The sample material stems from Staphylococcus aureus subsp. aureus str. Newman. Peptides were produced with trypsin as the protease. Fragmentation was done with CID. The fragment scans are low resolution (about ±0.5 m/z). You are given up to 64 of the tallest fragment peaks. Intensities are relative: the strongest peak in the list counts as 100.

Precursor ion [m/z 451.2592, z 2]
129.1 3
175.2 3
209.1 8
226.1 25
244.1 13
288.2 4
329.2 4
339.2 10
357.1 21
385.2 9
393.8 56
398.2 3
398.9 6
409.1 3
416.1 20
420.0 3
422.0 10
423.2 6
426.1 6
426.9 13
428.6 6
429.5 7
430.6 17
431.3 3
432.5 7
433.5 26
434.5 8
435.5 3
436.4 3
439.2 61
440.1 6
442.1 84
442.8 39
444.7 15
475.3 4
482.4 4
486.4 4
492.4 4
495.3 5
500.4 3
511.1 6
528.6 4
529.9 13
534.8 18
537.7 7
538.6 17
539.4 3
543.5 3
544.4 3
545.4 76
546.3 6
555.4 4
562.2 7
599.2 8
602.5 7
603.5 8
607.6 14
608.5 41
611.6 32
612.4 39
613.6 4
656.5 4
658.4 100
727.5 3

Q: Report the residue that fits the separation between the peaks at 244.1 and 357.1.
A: Gap 113.0: leucine or isoleucine (L/I), residue mass 113.1.

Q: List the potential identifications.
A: DKIEQLR [fairly confident, 95%]

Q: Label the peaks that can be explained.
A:
mz,ion
175.2,y1
288.2,y2
416.1,y3
545.4,y4
658.4,y5
393.8,y6²⁺
244.1,b2
357.1,b3
486.4,b4
727.5,b6
398.2,y3-H2O
226.1,b2-H2O
339.2,b3-H2O
329.2,a3
442.1,p-H2O²⁺
546.3,y4 M+1

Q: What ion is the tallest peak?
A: At m/z 658.4: y5, corresponding to the last 5 residues (IEQLR), charge 1+.